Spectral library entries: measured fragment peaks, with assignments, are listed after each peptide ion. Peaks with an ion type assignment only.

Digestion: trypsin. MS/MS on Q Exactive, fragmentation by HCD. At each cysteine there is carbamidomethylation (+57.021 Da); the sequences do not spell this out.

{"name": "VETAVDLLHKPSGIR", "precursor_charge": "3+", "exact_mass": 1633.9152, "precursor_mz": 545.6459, "peaks": [[703.908,9999,"y(13)++"],[201.123,9063,"a(2)+"],[175.119,8542,"y(1)+"],[529.311,5856,"y(5)+"],[229.117,5794,"b(2)+"],[794.464,4052,"y(7)+"],[617.867,2842,"y(11)++"],[768.928,2763,"y(14)++ isotope"],[777.438,2758,"y(7)-NH3+"],[653.887,2551,"y(12)++ isotope"],[568.335,2535,"y(10)++"],[288.202,2409,"y(2)+"],[657.401,2396,"y(6)+"],[653.388,2321,"y(12)++"],[768.423,2149,"y(14)++"],[158.095,2116,"y(1)-NH3+"],[759.427,2078,"y(14)-H2O++"]]}
Assignment confidence: almost certain